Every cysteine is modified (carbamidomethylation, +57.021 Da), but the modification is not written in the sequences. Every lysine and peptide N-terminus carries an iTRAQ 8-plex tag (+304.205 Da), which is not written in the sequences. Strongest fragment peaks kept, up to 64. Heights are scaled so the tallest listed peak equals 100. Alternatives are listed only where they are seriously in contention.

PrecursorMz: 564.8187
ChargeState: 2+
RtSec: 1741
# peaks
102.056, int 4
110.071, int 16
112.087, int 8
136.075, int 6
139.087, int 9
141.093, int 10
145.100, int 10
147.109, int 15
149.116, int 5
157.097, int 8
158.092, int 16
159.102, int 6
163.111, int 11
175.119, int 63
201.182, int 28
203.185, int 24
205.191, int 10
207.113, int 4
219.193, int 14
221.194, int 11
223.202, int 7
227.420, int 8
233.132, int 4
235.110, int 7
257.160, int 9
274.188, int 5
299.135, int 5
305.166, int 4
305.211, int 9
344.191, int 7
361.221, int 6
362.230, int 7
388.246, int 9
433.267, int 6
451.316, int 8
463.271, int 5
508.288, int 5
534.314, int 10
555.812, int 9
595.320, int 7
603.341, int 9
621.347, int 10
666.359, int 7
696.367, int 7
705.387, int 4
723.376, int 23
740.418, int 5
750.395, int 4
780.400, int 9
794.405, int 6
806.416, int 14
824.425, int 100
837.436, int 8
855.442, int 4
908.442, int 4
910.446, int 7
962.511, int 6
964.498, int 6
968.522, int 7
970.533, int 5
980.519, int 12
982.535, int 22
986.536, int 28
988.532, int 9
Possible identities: {"TGASFSVR": "99%"}
PTMs: only the fixed ones
Formula: C42[13C]7H81N14[15N]O15
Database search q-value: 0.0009
Taxon: Capra hircus
Stretches of unproven order: none
Peak annotations:
  112.087 immonium R-NH3
  158.092 y1-NH3
  175.119 y1
  257.160 y2-NH3
  274.188 y2
  305.211 tag ion
  344.191 y3-NH3
  361.221 y3
  508.288 y4
  534.314 b3
  555.812 precursor-H2O++
  595.320 y5
  603.341 b4-H2O
  621.347 b4
  666.359 y6
  723.376 y7
  750.395 b5-H2O
  837.436 b6-H2O
  855.442 b6

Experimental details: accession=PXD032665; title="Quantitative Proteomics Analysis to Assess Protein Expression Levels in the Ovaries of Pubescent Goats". Species of origin: Capra hircus. Experimental condition: strain: Anhui white goat; material: ovary; itraq mix: prepubertal and pubertal ovaries. Enzymatic digestion was performed using trypsin. Note that the instrument was Q Exactive HF.